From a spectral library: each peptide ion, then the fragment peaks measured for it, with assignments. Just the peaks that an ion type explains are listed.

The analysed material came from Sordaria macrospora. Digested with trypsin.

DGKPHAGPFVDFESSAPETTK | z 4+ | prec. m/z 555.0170
186.124 4 GK internal
199.107 5 PE-CO internal
226.156 6 KP internal
227.102 8 PE internal
235.109 8 DF-CO internal
248.161 6 y2+
263.103 3 DF internal
277.119 7 FE internal
283.140 3 b3-H2O+
301.150 2 b3+
328.151 3 PET internal
349.208 12 y3+
392.143 2 DFE internal
460.248 10 y4-H2O+
478.251 4 y4+
503.756 7 b10++
535.260 4 b5+
552.768 2 b11-NH3++
575.303 100 y5+
606.304 3 b6+
607.299 2 y17+++
634.806 4 b12++
646.343 18 y6+
663.318 5 b7+
733.372 16 y7+
813.374 3 b16-NH3++
820.405 36 y8+
889.436 2 b9-H2O+
907.431 11 b9+
1006.501 3 b10+
1121.521 57 b11+
P(correct): 0.99

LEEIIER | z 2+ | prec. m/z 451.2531
86.097 100 immonium L/I
175.119 11 y1+
199.180 64 II-CO internal
215.139 2 a2+
227.175 12 II internal
243.133 3 b2+
259.093 1 EE internal
304.163 3 y2+
372.176 1 b3+
417.245 9 y3+
788.415 14 y6+
P(correct): 0.99

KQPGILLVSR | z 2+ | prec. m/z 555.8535
84.045 2 immonium Q-NH3
84.081 9 immonium K-NH3
86.097 2 immonium L/I
101.071 5 immonium Q
101.107 1 a1+
155.081 2 PG internal
175.119 2 y1+
239.150 19 b2-H2O+
240.134 17 b2-NH3+
257.161 8 b2+
262.151 1 y2+
268.166 2 PGI internal
361.220 2 y3+
381.248 2 PGIL internal
427.776 3 y8++
474.303 4 y4+
482.801 6 y9-H2O++
494.331 1 PGILL internal
587.387 7 y5+
700.471 2 y6+
757.492 6 y7+
836.533 1 y8-H2O+
837.520 2 y8-NH3+
854.546 100 y8+
965.574 2 y9-NH3+
982.604 4 y9+
P(correct): 0.99